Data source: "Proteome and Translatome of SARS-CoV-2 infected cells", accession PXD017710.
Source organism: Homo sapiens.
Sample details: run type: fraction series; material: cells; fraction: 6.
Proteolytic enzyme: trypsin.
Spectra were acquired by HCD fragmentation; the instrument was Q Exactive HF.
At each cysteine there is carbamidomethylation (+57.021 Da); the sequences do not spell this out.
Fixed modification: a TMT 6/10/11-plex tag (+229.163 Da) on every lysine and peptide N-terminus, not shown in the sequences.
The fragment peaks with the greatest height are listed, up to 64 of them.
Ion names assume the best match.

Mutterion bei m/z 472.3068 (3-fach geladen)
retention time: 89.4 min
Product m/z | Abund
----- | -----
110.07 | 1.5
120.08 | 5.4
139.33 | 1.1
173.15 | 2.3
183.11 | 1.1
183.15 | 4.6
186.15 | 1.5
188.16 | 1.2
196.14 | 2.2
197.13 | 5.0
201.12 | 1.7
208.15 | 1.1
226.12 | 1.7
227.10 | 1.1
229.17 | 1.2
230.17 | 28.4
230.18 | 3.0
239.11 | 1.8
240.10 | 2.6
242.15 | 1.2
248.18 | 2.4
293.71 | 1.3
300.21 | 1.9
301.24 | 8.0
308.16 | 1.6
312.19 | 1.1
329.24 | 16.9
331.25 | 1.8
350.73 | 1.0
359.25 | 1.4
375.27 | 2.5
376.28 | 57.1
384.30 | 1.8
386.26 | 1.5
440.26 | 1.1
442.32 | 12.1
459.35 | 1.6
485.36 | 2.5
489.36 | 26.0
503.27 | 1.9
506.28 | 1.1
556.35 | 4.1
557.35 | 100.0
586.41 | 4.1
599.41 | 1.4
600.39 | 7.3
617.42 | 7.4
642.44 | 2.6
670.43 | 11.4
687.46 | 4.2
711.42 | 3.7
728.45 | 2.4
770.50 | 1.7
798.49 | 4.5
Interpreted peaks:
376.28	y1
489.36	y2
617.42	y3
329.24	b1
442.32	b2
557.35	b3
670.43	b4
798.49	b5
359.25	y1-NH3
599.41	y3-H2O
600.39	y3-NH3
728.45	y4-NH3
301.24	a1
642.44	a4
770.50	a5
242.15	int LQ
230.17	whole tag
Leading candidate: VLDLQQIK
P(correct): 99%
PTMs: only the fixed ones | Mass error: +1.7 ppm | Matched intensity: 78% | Protein: 26S proteasome non-ATPase regulatory subunit 13 (PSMD13, Q9UNM6) | Species: Homo sapiens | Precursor neutral mass: 1413.899 Da | Order taken from the database: none